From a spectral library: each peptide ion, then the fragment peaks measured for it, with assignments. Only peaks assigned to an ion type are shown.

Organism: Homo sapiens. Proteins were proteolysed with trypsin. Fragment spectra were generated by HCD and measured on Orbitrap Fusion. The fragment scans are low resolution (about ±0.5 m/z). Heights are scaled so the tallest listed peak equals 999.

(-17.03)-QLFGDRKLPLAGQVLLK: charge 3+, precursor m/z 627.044
picco 129.1 int. 427 <y1-H2O>
picco 147.1 int. 391 <y1>
picco 260.2 int. 289 <y2>
picco 356.2 int. 200 <y3-NH3>
picco 373.3 int. 190 <y3>
picco 462.4 int. 663 <b8-H2O(2+)>
picco 471.4 int. 999 <b8(2+)>
picco 520.1 int. 394 <b9(2+)>
picco 576.6 int. 305 <b10(2+)>
picco 600.5 int. 291 <y5>
picco 657.4 int. 520 <y6>
picco 704.6 int. 503 <b13(2+)>
picco 728.5 int. 954 <y7>
picco 754.3 int. 626 <b14(2+) or y14(2+)>
picco 810.7 int. 335 <b15(2+)>
picco 841.6 int. 390 <y8>
picco 938.7 int. 794 <y9>
picco 939.6 int. 516 <y9 13C>
picco 941.5 int. 742 <b8>
picco 942.5 int. 390 <b8 13C>
picco 1151.6 int. 72 <b10>
Assignment confidence: high

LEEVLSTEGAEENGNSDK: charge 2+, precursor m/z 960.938
picco 130.1 int. 204 <y1-NH3>
picco 215.1 int. 267 <a2>
picco 243.1 int. 642 <b2>
picco 372.1 int. 851 <b3>
picco 373.1 int. 177 <b3 13C>
picco 471.3 int. 337 <b4>
picco 634.4 int. 354 <y6>
picco 892.3 int. 349 <y8>
picco 963.4 int. 295 <y9>
picco 1020.4 int. 472 <y10>
picco 1149.5 int. 345 <y11>
picco 1250.6 int. 331 <y12>
picco 1251.5 int. 252 <y12 13C>
picco 1337.6 int. 999 <y13>
picco 1338.6 int. 685 <y13 13C>
Assignment confidence: high

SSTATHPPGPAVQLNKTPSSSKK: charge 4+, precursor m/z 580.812
picco 129.2 int. 209 <y1-H2O>
picco 147.2 int. 283 <y1>
picco 157.1 int. 25 <b2-H2O>
picco 175.1 int. 158 <b2>
picco 489.1 int. 70 <y9(2+)>
picco 609.6 int. 75 <y11(2+)>
picco 625.4 int. 124 <y18(3+)>
picco 633.4 int. 229 <y6>
picco 634.4 int. 91 <y6 13C>
picco 658.9 int. 100 <y12(2+) or y19(3+)>
picco 716.3 int. 602 <y21(3+)>
picco 734.5 int. 141 <y7>
picco 745.5 int. 201 <y22(3+)>
picco 820.2 int. 222 <y16(2+)>
picco 859.8 int. 109 <y17-H2O(2+)>
picco 868.8 int. 999 <y17(2+)>
picco 976.6 int. 77 <y9>
picco 977.6 int. 37 <y9 13C>
picco 1089.7 int. 40 <y10>
picco 1090.7 int. 20 <y10 13C>
picco 1103.6 int. 14 <b12>
picco 1104.7 int. 11 <b12 13C>
picco 1217.7 int. 13 <y11>
picco 1218.7 int. 12 <y11 13C>
Assignment confidence: high

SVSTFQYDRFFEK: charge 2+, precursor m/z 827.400
picco 129.2 int. 389 <y1-H2O>
picco 147.2 int. 401 <y1>
picco 159.1 int. 993 <a2>
picco 187.1 int. 499 <b2>
picco 256.1 int. 174 <b3-H2O>
picco 258.2 int. 191 <y2-H2O>
picco 274.2 int. 170 <b3>
picco 276.2 int. 273 <y2>
picco 357.2 int. 319 <b4-H2O>
picco 423.2 int. 259 <y3>
picco 504.2 int. 276 <b5-H2O>
picco 542.9 int. 277 <b9(2+)>
picco 640.4 int. 530 <y9(2+)>
picco 690.8 int. 402 <y10(2+)>
picco 726.4 int. 493 <y5>
picco 727.4 int. 288 <y5 13C>
picco 734.4 int. 999 <y11(2+)>
picco 1004.5 int. 815 <y7>
picco 1005.6 int. 230 <y7 13C>
picco 1115.6 int. 243 <y8-NH3>
picco 1132.6 int. 617 <y8>
picco 1133.6 int. 343 <y8 13C>
picco 1279.7 int. 475 <y9>
picco 1280.6 int. 348 <y9 13C>
picco 1378.7 int. 273 <b11>
picco 1380.7 int. 198 <y10>
picco 1381.6 int. 186 <y10 13C>
picco 1467.8 int. 440 <y11>
picco 1507.8 int. 197 <b12>
Assignment confidence: high

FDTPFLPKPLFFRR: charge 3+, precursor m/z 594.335
picco 120.2 int. 94 <imm. F>
picco 175.1 int. 102 <y1>
picco 235.1 int. 139 <a2>
picco 245.2 int. 179 <b2-H2O>
picco 263.1 int. 294 <b2>
picco 346.2 int. 57 <b3-H2O>
picco 364.2 int. 47 <b3>
picco 418.2 int. 61 <y6(2+)>
picco 441.1 int. 23 <y10(3+)>
picco 473.4 int. 264 <y11(3+) or y7-H2O(2+)>
picco 474.1 int. 99 <b8(2+) or y7-NH3(2+)>
picco 482.4 int. 39 <y7(2+)>
picco 507.3 int. 102 <y12(3+)>
picco 531.0 int. 793 <y8(2+)>
picco 587.6 int. 377 <y9(2+)>
picco 661.1 int. 422 <y10(2+)>
picco 709.7 int. 999 <y11(2+)>
picco 760.2 int. 295 <y12(2+)>
picco 817.7 int. 168 <y13(2+)>
picco 835.5 int. 92 <y6>
picco 836.5 int. 53 <y6 13C>
picco 963.6 int. 14 <y7>
picco 1060.7 int. 73 <y8>
picco 1061.7 int. 56 <y8 13C>
Assignment confidence: high